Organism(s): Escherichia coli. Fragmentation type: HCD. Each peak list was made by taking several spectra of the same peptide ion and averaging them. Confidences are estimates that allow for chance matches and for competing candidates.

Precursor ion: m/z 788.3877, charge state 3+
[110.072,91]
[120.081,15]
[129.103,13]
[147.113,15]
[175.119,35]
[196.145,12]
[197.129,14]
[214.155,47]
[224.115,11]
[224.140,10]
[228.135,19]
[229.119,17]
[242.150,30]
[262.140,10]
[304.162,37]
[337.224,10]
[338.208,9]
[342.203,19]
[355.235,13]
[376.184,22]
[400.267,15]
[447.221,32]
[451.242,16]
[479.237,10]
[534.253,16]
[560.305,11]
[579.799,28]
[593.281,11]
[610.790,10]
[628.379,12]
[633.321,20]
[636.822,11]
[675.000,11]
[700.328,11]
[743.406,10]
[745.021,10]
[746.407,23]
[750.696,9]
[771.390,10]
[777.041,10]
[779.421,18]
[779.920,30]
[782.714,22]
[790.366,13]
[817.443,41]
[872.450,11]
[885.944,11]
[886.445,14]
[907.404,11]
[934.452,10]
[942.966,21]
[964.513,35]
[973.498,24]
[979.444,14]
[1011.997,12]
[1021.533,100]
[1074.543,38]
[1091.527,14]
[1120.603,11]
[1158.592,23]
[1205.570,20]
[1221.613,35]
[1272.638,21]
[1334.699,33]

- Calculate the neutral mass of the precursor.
  The value is 2362.141 Da, the product of (m/z − 1.00728) and 3.

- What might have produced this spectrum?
  INNHNANEAINHGFALVTEER
Confidence in the match: 99%
Other candidates: n/a

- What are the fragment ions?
  175.119 → y1
304.162 → y2
534.253 → y4
633.321 → y5
746.407 → y6
817.443 → y7
964.513 → y8
1021.533 → y9
1158.592 → y10
579.799 → y10(2+)
1272.638 → y11
636.822 → y11(2+)
885.944 → y16(2+)
942.966 → y17(2+)
750.696 → y20(3+)
228.135 → b2
479.237 → b4
593.281 → b5
907.404 → b8
1091.527 → b10
1205.570 → b11
700.328 → b13(2+)
934.452 → y17-17(2+)
451.242 → a4
782.714 → prec-17(3+)
110.072 → imm. H
120.081 → imm. F
886.445 → y16(2+) isotope